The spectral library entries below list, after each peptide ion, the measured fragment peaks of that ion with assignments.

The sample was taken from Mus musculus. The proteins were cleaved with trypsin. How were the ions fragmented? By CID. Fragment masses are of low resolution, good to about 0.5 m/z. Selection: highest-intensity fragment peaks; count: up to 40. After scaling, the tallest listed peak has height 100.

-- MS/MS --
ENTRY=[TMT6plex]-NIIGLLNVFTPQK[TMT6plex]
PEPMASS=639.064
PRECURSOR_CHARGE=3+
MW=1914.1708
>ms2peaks
301.2 : 24 y3 2+ / 301.9 : 3 / 351.8 : 8 y4 2+ /
376.3 : 5 / 416.2 : 4 / 425.3 : 5 y5 2+ /
427.3 : 6 b6 2+ / 474.7 : 3 y6 2+ / 484.3 : 10 b7 2+ /
504.2 : 5 y2 / 519.9 : 4 / 531.8 : 3 y7 2+ /
533.9 : 78 b8 2+ / 570.5 : 3 / 600.2 : 3 /
601.3 : 77 y3 / 602.4 : 9 y3 isotope / 607.4 : 44 b9 2+ /
621.3 : 2 / 627.3 : 9 b4 / 630.0 : 2 /
633.1 : 91 parent-H2O 3+ / 634.0 : 3 / 644.0 : 2 /
649.1 : 9 b10-H2O 2+ or b10-NH3 2+ / 657.9 : 100 b10 2+ / 697.4 : 7 b11-H2O 2+ /
702.3 : 17 y4 / 703.4 : 3 y4 isotope / 740.3 : 7 b5 /
831.6 : 4 / 849.3 : 21 y5 / 850.3 : 5 y5 isotope /
853.4 : 5 b6 / 967.4 : 6 b7 / 1066.5 : 6 b8 /
1067.4 : 2 b8 isotope / 1213.6 : 3 b9 / 1314.6 : 7 b10 /
1315.6 : 4 b10 isotope
Reliability: 0.99